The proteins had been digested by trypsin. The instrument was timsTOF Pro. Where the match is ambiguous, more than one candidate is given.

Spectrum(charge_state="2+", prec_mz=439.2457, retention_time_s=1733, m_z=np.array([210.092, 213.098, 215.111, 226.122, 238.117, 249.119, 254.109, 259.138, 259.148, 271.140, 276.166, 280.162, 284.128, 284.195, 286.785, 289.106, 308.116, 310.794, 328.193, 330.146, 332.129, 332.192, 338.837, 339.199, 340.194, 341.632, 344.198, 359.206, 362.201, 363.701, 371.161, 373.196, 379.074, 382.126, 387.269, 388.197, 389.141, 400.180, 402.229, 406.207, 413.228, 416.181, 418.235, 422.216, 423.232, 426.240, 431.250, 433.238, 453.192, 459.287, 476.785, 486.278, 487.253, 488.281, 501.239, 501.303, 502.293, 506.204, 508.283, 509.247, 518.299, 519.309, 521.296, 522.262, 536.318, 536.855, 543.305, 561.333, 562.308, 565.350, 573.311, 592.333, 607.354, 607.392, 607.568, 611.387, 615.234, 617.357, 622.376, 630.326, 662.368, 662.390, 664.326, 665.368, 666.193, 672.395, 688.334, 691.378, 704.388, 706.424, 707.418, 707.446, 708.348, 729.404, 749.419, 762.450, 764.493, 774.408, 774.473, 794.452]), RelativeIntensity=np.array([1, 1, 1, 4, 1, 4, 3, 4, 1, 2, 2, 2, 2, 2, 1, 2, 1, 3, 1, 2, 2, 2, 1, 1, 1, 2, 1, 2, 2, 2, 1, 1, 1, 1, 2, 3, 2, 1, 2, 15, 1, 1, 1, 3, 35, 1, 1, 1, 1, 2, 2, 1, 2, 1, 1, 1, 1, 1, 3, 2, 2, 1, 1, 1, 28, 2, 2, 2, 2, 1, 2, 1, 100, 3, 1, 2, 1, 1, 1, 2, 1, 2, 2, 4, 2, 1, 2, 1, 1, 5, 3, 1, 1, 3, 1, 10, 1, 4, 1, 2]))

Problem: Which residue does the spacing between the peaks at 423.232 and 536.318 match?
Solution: The spacing comes out at 113.086. That corresponds to leucine or isoleucine (L/I), residue mass 113.084.

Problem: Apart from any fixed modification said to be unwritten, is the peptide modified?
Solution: No modification to report.

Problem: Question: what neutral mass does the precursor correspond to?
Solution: A neutral mass of 876.477 Da follows from (m/z − 1.00728) × 2.

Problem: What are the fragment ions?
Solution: [(259.138, "y2-NH3+"), (271.140, "b3+"), (276.166, "y2+"), (284.195, "int. VAI"), (406.207, "y3-NH3+"), (423.232, "y3+"), (536.318, "y4+"), (607.354, "y5+"), (706.424, "y6+")]

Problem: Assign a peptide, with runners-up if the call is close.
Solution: NGVAIFTR (secure, 98%)

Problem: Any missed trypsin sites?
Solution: No site was missed.

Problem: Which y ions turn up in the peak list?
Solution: y2, y3, y4, y5 and y6.